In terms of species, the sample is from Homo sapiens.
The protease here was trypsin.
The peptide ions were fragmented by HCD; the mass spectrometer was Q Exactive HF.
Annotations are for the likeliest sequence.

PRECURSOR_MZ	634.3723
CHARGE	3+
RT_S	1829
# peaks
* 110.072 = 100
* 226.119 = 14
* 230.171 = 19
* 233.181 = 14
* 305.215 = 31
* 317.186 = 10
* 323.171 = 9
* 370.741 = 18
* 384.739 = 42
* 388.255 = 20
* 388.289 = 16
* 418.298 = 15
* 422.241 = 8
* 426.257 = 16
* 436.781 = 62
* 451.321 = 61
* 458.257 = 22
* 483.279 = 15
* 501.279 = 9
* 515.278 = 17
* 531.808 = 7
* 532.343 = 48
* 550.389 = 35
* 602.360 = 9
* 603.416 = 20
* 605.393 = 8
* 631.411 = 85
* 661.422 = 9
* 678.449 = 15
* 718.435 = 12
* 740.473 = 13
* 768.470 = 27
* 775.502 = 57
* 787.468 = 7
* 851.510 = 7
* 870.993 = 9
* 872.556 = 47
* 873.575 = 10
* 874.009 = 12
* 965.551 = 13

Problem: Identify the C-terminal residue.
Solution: That is lysine (K).

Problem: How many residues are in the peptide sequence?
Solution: It has 11 residues.

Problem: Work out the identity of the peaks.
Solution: 110.072: imm(H); 631.411: b3; 436.781: y5(2+); 451.321: y1; 775.502: y4; 532.343: b2; 872.556: y5; 384.739: b4(2+); 550.389: y2; 305.215: intact tag; 768.470: b4; 458.257: b5(2+); 388.255: y4(2+); 603.416: a3; 515.278: b6(2+); 678.449: y3; 418.298: b1; 226.119: internal PQ; 965.551: b6-64; 740.473: a4; 323.171: internal PPQ; 661.422: y3-17; 422.241: internal PPQV; 851.510: b5-64

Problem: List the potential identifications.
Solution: (+304.21)-LNVHM(+15.99)NPPQVK(+304.21)
Estimated confidence: 0.99
Close rivals: none

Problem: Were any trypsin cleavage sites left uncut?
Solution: Zero.

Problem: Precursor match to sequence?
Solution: By calculation the m/z is 634.3689, which means an error of +5.3 ppm.

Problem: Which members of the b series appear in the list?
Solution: b1, b2, b3, b4, b5 and b6.